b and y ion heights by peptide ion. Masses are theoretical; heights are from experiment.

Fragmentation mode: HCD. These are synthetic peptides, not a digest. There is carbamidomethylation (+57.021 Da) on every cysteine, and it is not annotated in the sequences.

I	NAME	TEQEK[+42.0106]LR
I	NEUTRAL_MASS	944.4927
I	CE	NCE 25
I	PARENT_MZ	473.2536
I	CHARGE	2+
mass;INTENSITY;ion
175.119;9;y1
231.098;56;b2
288.203;14;y2
358.208;33;y5++
359.156;8;b3
422.730;6;y6++
458.309;20;y3
488.199;3;b4
587.351;39;y4
658.304;1;b5
715.410;100;y5
771.388;1;b6
844.452;4;y6

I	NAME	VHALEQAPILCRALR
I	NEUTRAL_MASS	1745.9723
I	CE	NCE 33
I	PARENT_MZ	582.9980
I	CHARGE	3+
mass;INTENSITY;ion
175.119;5;y1
237.135;29;b2
308.172;11;b3
421.256;1;b4
499.800;4;y8++
535.319;4;y9++
550.298;30;b5
599.348;11;y10++
663.869;16;y11++
720.411;35;y12++
755.930;100;y13++
824.459;3;y14++
998.593;1;y8

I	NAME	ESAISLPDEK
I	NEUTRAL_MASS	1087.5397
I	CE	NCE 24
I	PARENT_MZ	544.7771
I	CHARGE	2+
mass;INTENSITY;ion
147.113;1;y1
217.082;7;b2
276.155;6;y2
288.119;15;b3
391.182;2;y3
401.203;3;b4
401.221;5;y7++
436.740;1;y8++
488.235;50;y4
601.319;21;y5
688.351;100;y6
801.435;14;y7
872.472;11;y8
959.504;1;y9

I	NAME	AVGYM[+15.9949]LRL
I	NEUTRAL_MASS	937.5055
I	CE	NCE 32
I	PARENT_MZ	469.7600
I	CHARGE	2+
mass;INTENSITY;ion
132.102;2;y1
171.113;21;b2
228.134;4;b3
288.203;4;y2
356.197;4;y5++
401.287;9;y3
434.241;2;y7++
548.323;22;y4
711.386;8;y5
768.407;100;y6
867.476;2;y7

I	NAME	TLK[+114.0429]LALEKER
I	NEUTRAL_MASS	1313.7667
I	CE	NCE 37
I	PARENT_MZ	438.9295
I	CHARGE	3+
mass;INTENSITY;ion
175.119;32;y1
215.139;9;b2
216.632;2;y3++
304.162;16;y2
337.695;7;y5++
373.214;10;y6++
429.756;9;y7++
432.257;42;y3
442.266;1;b7++
457.277;7;b3
550.825;8;y8++
561.299;57;y4
570.361;2;b4
607.367;2;y9++
641.398;3;b5
674.383;46;y5
745.420;100;y6
858.504;62;y7
1100.642;2;y8

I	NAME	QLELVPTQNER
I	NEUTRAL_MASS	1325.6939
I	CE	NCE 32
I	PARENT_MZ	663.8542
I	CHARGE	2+
mass;INTENSITY;ion
175.119;4;y1
242.150;8;b2
371.193;11;b3
372.685;5;y6++
418.204;2;y3
484.277;5;b4
583.345;1;b5
647.311;3;y5
744.363;100;y6
843.432;18;y7
956.516;15;y8
1085.559;21;y9

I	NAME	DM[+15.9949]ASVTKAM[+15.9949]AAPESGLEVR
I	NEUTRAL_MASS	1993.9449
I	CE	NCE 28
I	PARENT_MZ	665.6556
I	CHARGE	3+
mass;INTENSITY;ion
175.119;7;y1
263.070;42;b2
274.187;7;y2
334.107;19;b3
403.230;2;y3
410.697;2;b8++
421.139;6;b4
443.735;42;y8++
479.254;2;y9++
484.215;8;b9++
516.314;2;y4
519.733;12;b10++
555.252;3;b11++
573.336;5;y5
621.255;3;b6
660.367;25;y6
687.856;5;y13++
738.380;11;y14++
787.914;9;y15++
789.410;9;y7
820.387;3;b8
831.430;20;y16++
866.949;32;y17++
886.463;100;y8
957.500;7;y9
1028.537;6;y10
1038.459;2;b10
1109.497;4;b11
1175.573;2;y11
1246.610;3;y12

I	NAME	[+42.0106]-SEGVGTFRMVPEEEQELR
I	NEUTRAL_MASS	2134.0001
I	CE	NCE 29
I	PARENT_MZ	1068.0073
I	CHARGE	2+
mass;INTENSITY;ion
175.119;50;y1
288.203;27;y2
316.114;26;b3
415.182;11;b4
472.204;6;b5
545.304;33;y4
674.347;34;y5
781.885;11;y12++
803.389;24;y6
860.920;5;y14++
876.421;11;b8
910.454;6;y15++
938.965;100;y16++
1003.486;15;y17++
1007.461;8;b9
1029.485;62;y8
1106.530;52;b10
1128.553;11;y9
1259.594;15;y10
1332.625;17;b12
1461.668;18;b13
1590.710;13;b14

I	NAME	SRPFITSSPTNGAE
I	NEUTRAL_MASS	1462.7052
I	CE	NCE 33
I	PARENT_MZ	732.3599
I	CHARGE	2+
mass;INTENSITY;ion
148.060;65;y1
219.098;30;y2
244.140;37;b2
276.119;10;y3
390.162;8;y4
487.259;3;b9++
488.262;14;b4
491.210;3;y5
537.783;4;b10++
588.262;46;y6
601.346;58;b5
623.315;78;b12++
658.833;3;b13++
675.294;9;y7
702.393;30;b6
789.425;28;b7
876.457;100;b8
1074.558;31;b10
1188.601;27;b11
1245.622;15;b12
1316.659;6;b13

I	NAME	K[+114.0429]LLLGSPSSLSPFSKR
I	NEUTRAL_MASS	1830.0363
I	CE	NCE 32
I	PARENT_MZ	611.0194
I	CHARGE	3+
mass;INTENSITY;ion
175.119;24;y1
317.687;25;y5++
356.229;13;b2
361.203;14;y6++
390.246;6;y3
417.745;4;y7++
461.261;12;y8++
469.313;25;b3
499.287;4;b9++
537.314;13;y4
553.304;51;y10++
582.397;11;b4
596.820;5;y11++
599.346;6;b11++
625.330;17;y12++
634.367;100;y5
639.419;9;b5
681.872;17;y13++
721.399;86;y6
726.451;42;b6
738.414;43;y14++
834.483;28;y7
910.536;9;b8
921.515;31;y8
997.568;14;b9
1008.547;24;y9
1105.600;28;y10
1249.654;10;y12

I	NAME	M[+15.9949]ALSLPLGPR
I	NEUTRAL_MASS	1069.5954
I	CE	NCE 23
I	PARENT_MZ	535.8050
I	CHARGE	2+
mass;INTENSITY;ion
175.119;2;y1
219.080;39;b2
270.169;2;y5++
272.172;4;y2
329.193;9;y3
332.164;57;b3
419.196;16;b4
442.277;1;y4
532.280;16;b5
539.330;100;y5
652.414;22;y6
739.446;87;y7
742.417;2;b7
799.438;2;b8
852.530;40;y8
923.567;6;y9

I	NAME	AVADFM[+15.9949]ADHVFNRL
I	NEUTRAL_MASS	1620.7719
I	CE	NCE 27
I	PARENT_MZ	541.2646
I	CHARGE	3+
mass;INTENSITY;ion
171.113;21;b2
242.150;2;b3
402.246;1;y3
486.257;1;y8++
549.314;5;y4
559.774;4;y9++
633.308;15;y10++
648.383;2;y5
690.822;20;y11++
726.340;100;y12++
775.875;2;y13++
785.442;3;y6
900.469;2;y7
971.506;2;y8

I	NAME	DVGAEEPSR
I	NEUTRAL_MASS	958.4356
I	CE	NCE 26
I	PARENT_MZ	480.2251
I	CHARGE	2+
mass;INTENSITY;ion
215.103;19;b2
272.124;12;b3
343.161;4;b4
359.204;13;y3
373.177;1;y7++
472.204;1;b5
488.246;12;y4
617.289;22;y5
688.326;8;y6
745.348;100;y7